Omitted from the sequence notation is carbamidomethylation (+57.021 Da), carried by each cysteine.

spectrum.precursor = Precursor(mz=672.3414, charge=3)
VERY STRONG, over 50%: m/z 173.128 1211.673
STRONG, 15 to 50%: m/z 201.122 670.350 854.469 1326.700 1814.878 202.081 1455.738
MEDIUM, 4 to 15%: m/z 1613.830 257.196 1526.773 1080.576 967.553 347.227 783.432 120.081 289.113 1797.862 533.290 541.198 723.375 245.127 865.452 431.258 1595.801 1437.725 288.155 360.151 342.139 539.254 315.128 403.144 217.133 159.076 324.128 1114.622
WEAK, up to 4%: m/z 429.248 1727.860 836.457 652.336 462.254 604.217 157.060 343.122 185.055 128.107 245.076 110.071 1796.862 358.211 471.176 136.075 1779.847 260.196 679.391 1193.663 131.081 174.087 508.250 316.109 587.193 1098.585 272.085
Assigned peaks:
m/z 173.128: a2
m/z 1211.673: y11
m/z 201.122: b2
m/z 670.350: y6
m/z 854.469: y8
m/z 1326.700: y12
m/z 1814.878: y17
m/z 202.081: internal SN
m/z 1455.738: y13
m/z 1526.773: y14
m/z 967.553: y9
m/z 347.227: y3
m/z 783.432: y7
m/z 120.081: Imm-F
m/z 289.113: internal SNS
m/z 1797.862: y17-NH3
m/z 533.290: y5
m/z 245.127: internal PF
m/z 1595.801: y15-H2O
m/z 1437.725: y13-H2O
m/z 288.155: b3
m/z 360.151: internal DPF
m/z 403.144: internal SAED
m/z 217.133: internal PF-CO
m/z 159.076: internal SA
m/z 324.128: internal HAD
m/z 1114.622: y10
m/z 429.248: internal PFIA
m/z 1727.860: y16
m/z 836.457: y8-H2O
m/z 652.336: y6-H2O
m/z 462.254: y4
m/z 245.076: internal ED
m/z 110.071: Imm-H
m/z 1796.862: y17-H2O
m/z 358.211: internal PFI
m/z 260.196: y2
m/z 679.391: internal PFIAIH
m/z 1193.663: y11-H2O
m/z 131.081: internal SA-CO
m/z 174.087: internal SN-CO
Likeliest peptide: SISNSAEDPFIAIHADSKL (near certain, 99%)
Modifications: none
Calculated monoisotopic mass: 2014.0007 Da
Error: +0.8 ppm
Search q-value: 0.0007
Residues whose order the peaks leave open: S1-I2, N4-S5, K18-L19

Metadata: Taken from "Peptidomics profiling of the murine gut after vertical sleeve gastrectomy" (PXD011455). The origin of the sample is Mus musculus. Recorded for this sample: extract: 80% acetonitrile supernatant, HLB solid phase extraction, reduced and alkylated peptides. Note that the peptides were measured with no protease digestion. These spectra were measured on Q Exactive.